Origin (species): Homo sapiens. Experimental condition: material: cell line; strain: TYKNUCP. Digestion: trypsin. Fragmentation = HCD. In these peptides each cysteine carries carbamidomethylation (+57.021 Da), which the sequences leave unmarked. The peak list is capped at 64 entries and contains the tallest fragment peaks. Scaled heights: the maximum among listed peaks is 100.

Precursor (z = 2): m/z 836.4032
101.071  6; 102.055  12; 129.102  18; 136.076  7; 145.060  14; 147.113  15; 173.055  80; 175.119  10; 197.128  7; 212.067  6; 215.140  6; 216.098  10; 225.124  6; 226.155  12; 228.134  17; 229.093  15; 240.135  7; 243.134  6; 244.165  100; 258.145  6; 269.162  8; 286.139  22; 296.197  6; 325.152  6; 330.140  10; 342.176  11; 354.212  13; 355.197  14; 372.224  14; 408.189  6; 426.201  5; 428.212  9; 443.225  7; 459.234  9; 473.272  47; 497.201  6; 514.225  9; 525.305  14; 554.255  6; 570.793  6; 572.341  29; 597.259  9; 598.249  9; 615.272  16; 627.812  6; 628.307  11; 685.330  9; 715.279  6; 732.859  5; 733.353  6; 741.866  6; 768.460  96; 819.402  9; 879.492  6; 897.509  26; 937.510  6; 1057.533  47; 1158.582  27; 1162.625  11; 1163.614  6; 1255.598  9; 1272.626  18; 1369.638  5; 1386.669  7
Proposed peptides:
1. (+43.01)-ELNNTCEPVVTQPK: confident, 99%
Modified residues: carbamylation on the N-terminus
Formula: C69H114N20O26S
Calculated monoisotopic mass: 1670.7934 Da
Precursor error: -0.9 ppm
Backbone bonds with an ion: 12 of 13
From protein: Heat shock protein 105 kDa (HSPH1, Q92598)
Precursor neutral mass: 1670.792 Da
Stretches of unproven order: P8-V9
Annotated peaks: y2 = 244.165 | y7 = 768.460 | b1 = 173.055 | y4 = 473.272 | y9 = 1057.533 | y5 = 572.341 | y10 = 1158.582 | y8 = 897.509 | b2 = 286.139 | y11 = 1272.626 | y1-H2O = 129.102 | int. LN = 228.134 | b5 = 615.272 | int. NN = 229.093 | y1 = 147.113 | y3-NH3 = 355.197 | int. PVVTQ = 525.305 | a1 = 145.060 | y3 = 372.224 | y3-H2O = 354.212 | imm. E = 102.055 | y2-H2O = 226.155 | y11-NH3^2 = 628.307 | int. LNN = 342.176 | int. NT = 216.098 | int. NNT = 330.140 | b5-NH3 = 598.249 | b4 = 514.225 | y12-NH3^2 = 685.330 | y11-NH3 = 1255.598 | b5-H2O = 597.259 | int. PV = 197.128 | y12 = 1386.669 | int. LNNT = 443.225 | int. PVV = 296.197 | y13-NH3^2 = 741.866 | y11-H2O^2 = 627.812 | y8-H2O = 879.492 | a2 = 258.145 | imm. Q = 101.071 | b4-NH3 = 497.201 | y10-H2O^2 = 570.793 | y12-NH3 = 1369.638